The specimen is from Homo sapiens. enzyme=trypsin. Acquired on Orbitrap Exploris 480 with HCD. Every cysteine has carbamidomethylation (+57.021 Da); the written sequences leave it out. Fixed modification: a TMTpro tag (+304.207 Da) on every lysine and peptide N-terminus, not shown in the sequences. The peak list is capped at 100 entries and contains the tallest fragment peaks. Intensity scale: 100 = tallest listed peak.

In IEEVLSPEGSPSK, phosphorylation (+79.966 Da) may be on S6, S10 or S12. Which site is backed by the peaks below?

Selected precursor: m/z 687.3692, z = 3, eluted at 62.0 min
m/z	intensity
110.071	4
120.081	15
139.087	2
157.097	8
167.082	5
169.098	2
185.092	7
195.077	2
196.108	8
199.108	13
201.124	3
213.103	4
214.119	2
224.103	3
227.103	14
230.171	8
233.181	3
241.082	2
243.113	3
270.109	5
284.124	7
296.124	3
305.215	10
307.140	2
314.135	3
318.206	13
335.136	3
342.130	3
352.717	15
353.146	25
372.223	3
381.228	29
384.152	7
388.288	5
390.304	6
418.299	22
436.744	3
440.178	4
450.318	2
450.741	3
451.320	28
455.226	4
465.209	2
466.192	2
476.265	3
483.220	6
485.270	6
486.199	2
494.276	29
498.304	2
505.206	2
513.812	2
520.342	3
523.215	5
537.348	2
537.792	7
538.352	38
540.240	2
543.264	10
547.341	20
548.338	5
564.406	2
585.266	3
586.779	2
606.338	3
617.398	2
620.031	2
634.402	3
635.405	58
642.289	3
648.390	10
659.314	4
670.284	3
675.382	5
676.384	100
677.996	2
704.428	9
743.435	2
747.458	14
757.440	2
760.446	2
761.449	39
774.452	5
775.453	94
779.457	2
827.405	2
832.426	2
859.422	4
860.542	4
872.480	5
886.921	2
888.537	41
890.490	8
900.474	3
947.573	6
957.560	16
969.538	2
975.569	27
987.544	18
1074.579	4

Checked against y3^2+ at 318.206, y2 at 538.352 and y3 at 635.405: S10 fits, no fit for S12. Localization to S10 is in line with y7^2+ at 543.264, y5 at 859.422 and b6 at 975.569; localization to S6 is not. The answer is S10, corresponding to IEEVLSPEGS(ph)PSK.

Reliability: confident, 99%
Peak assignments:
- 676.384: b3
- 775.453: b4
- 635.405: y3
- 888.537: b5
- 761.449: y5-H3PO4
- 538.352: y2
- 494.276: y7-H3PO4^2+
- 381.228: y5-H3PO4^2+
- 451.320: y1
- 975.569: b6
- 418.299: b1
- 547.341: b2
- 987.544: y7-H3PO4
- 957.560: b6-H2O
- 352.717: y4-H3PO4^2+
- 227.103: internal PE
- 747.458: a4
- 199.108: internal PE-CO
- 318.206: y3^2+
- 648.390: a3
- 305.215: intact tag
- 543.264: y7^2+
- 704.428: y4-H3PO4
- 890.490: y6-H3PO4
- 157.097: internal SP-CO
- 537.792: y8-H3PO4^2+
- 185.092: internal SP
- 284.124: internal PEG
- 390.304: a1
- 947.573: a6
- 167.082: internal SP-H2O
- 1074.579: y8-H3PO4
- 860.542: a5
- 859.422: y5
- 520.342: y2-H2O
- 201.124: internal LS
- 314.135: internal SPE
- 296.124: internal SPE-H2O
- 617.398: y3-H2O
- 586.779: y8^2+
- 757.440: b4-H2O